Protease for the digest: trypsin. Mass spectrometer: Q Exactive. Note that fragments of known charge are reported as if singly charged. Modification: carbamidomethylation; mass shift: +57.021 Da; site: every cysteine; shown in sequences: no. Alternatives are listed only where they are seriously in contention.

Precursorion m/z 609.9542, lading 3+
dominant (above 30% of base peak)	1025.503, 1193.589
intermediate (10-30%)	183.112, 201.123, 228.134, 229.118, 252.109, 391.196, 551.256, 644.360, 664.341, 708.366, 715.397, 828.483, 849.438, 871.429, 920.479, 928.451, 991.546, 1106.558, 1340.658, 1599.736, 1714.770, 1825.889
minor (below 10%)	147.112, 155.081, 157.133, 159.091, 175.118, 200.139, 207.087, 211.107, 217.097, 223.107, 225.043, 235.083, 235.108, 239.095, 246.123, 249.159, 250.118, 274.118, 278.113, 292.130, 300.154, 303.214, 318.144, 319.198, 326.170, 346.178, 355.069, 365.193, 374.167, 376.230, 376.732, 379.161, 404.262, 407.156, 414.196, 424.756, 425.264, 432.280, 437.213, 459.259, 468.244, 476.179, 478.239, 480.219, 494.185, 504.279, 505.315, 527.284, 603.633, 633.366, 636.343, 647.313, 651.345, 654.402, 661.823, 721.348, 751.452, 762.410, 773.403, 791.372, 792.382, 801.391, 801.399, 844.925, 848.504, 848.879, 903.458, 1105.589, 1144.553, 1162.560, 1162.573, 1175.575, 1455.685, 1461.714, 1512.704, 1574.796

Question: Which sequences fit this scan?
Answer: LDSGN(deam)FSWASEQTTRK
How sure: secure

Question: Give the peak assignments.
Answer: 147.112 = y1, 159.091 = W immonium, 201.123 = a2, 211.107 = b2-H2O, 229.118 = b2, 303.214 = y2, 404.262 = y3, 407.156 = SGN(deam)F internal, 633.366 = y5, 661.823 = y11-H2O^2, 762.410 = y6, 791.372 = y14-H2O^2, 848.879 = y15-H2O^2, 849.438 = y7, 903.458 = y8-NH3, 920.479 = y8, 1106.558 = y9, 1175.575 = y10-H2O, 1193.589 = y10, 1340.658 = y11, 1455.685 = y12, 1512.704 = y13, 1599.736 = y14, 1714.770 = y15

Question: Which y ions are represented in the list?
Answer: y1, y2, y3, y5, y6, y7, y8, y9, y10, y11, y12, y13, y14 and y15.

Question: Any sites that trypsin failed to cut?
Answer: 1 left uncut: after R15.